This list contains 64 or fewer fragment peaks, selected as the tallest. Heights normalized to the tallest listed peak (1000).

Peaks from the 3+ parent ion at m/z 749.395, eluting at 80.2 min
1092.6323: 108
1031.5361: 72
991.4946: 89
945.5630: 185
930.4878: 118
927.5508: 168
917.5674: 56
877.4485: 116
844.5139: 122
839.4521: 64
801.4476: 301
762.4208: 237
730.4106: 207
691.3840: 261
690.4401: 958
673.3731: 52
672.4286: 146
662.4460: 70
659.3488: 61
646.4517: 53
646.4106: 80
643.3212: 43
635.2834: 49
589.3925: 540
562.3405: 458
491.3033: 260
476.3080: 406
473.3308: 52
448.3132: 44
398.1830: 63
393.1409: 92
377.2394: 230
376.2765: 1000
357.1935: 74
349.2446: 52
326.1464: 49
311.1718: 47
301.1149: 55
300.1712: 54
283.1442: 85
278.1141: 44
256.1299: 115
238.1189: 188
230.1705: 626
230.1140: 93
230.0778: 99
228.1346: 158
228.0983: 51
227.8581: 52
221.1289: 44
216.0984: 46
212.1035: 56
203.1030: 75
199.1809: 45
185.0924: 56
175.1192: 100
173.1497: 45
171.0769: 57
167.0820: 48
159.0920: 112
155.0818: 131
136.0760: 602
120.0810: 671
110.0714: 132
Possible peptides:
  [+229.1629]-FVLTPGTFYNDAEADK[+229.1629]: 99%
PTMs: a TMT 6/10/11-plex tag on the N-terminus and a TMT 6/10/11-plex tag on K16; Calculated monoisotopic mass: 2245.1672 Da; Explained intensity: 76%; Cleavages seen: 14 of 15; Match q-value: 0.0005; Precursor neutral mass: 2245.163 Da; Order not shown by the fragments: P5-G6
Fragment ions:
376.2765 → y1
491.3033 → y2
562.3405 → y3
691.3840 → y4
762.4208 → y5
877.4485 → y6
991.4946 → y7
377.2394 → b1
476.3080 → b2
589.3925 → b3
690.4401 → b4
844.5139 → b6
945.5630 → b7
1092.6323 → b8
673.3731 → y4-H2O
672.4286 → b4-H2O
927.5508 → b7-H2O
349.2446 → a1
448.3132 → a2
662.4460 → a4
917.5674 → a7
155.0818 → int(PG)
230.0778 → int(ND)
238.1189 → int(TPG-H2O)
256.1299 → int(TPG)
278.1141 → int(YN)
301.1149 → int(NDA)
393.1409 → int(YND)
120.0810 → imm(F)
136.0760 → imm(Y)
230.1705 → whole tag

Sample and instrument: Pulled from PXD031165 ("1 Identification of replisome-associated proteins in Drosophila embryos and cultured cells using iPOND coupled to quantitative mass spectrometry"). Biological source: Drosophila melanogaster. The sample: extract: iPOND streptavidin pull-down of EdU-labelled nascent chromatin; multiplexed conditions: EdU pulse and thymidine chase replicates. The digest was prepared with trypsin. Fragment ions were generated by HCD.